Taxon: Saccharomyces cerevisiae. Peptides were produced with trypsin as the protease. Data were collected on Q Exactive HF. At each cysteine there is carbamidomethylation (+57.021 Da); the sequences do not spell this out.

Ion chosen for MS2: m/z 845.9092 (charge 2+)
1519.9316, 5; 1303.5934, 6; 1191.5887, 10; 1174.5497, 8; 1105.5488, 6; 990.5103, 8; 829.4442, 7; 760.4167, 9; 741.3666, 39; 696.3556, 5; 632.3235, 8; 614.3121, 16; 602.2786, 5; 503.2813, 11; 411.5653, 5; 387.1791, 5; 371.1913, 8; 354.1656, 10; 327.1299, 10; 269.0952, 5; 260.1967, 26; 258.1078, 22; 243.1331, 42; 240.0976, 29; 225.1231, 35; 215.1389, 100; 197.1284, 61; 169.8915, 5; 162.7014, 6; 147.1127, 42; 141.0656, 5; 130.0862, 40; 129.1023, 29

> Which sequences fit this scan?
ELEQSNTEKENEIK
Assignment confidence: 0.99

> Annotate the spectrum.
y1-H2O at 129.1023, y1-NH3 at 130.0862, y1 at 147.1127, a2 at 215.1389, b2-H2O at 225.1231, internal EQ-H2O at 240.0976, b2 at 243.1331, internal EQ at 258.1078, y2 at 260.1967, b3-H2O at 354.1656, internal LEQ at 371.1913, y4 at 503.2813, y5-H2O at 614.3121, y5 at 632.3235, y6 at 760.4167, y8 at 990.5103, y10-NH3 at 1174.5497, y10 at 1191.5887

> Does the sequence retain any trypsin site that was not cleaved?
Cleavage was missed after K9, for a total of 1.

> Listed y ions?
y1, y2, y4, y5, y6, y8 and y10.

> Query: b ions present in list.
b2.

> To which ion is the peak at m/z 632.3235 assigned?
The signal at m/z 632.3235 is annotated y5: the last 5 residues (ENEIK), charge 1+.